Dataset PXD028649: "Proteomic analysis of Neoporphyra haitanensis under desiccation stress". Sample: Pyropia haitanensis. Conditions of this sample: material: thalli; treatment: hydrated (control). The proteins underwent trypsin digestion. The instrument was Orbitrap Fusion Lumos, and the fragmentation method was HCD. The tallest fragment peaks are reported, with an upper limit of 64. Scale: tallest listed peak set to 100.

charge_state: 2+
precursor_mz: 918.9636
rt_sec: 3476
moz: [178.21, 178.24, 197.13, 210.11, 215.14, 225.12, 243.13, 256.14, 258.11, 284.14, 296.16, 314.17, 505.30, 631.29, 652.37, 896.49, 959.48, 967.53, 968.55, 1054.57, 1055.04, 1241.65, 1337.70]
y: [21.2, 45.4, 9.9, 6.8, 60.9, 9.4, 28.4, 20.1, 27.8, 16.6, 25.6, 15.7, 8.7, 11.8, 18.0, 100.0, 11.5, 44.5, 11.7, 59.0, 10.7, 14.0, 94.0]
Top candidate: EIAADPWSAPFFGSITK, probability 0.99
Chemical formula: C87H125N19O25
Mass error: +1.8 ppm
Bonds covered: 8 of 16
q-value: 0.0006
Residues the ladder does not order: E1-I2, A4-D5, P6-W7, P10-F11, G13-K17
Explained peaks: y5 505.30, y6 652.37, y8 896.49, y9 967.53, y10 1054.57, y12 1337.70, b2 243.13, b3 314.17, b2-H2O 225.12, b3-H2O 296.16, a2 215.14, int PW-CO 256.14, int AAD 258.11, int PW 284.14